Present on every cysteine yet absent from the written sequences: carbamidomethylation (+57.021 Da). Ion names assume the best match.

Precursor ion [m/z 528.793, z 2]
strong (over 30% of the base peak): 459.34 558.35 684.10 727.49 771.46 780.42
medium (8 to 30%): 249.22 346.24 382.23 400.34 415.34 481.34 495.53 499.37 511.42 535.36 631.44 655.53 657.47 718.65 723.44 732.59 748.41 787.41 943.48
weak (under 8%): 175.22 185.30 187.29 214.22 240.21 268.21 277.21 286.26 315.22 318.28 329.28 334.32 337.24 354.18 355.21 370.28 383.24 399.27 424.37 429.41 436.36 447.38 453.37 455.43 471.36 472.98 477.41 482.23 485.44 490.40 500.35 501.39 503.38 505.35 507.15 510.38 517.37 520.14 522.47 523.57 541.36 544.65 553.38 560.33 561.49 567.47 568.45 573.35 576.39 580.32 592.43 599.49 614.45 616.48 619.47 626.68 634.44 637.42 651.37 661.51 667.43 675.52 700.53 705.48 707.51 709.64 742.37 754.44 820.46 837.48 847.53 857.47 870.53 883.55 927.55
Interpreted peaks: 175.22 = y1 +R, 346.24 = y3 +NG, 459.34 = y4 +I, 558.35 = y5 +V, 657.47 = y6 +V, 771.46 = y7 +N, 870.53 = y8 +V, 927.55 = y9 +G, 286.26 = b3 +EGV, 400.34 = b4 +N, 499.37 = b5 +V, 214.22 = y2-18, 541.36 = y5-17, 754.44 = y7-17, 268.21 = b3-18, 382.23 = b4-18, 481.34 = b5-18, 580.32 = b6-18
Candidate: EGVNVVINGR [99%]
Molecular formula: C44H77N15O15 | Theoretical neutral mass: 1055.5724 Da | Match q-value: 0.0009

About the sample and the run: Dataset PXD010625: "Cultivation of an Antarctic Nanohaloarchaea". The proteins were cleaved with trypsin. Instrument | Orbitrap Fusion Lumos. The fragment scans are low resolution (about ±0.5 m/z).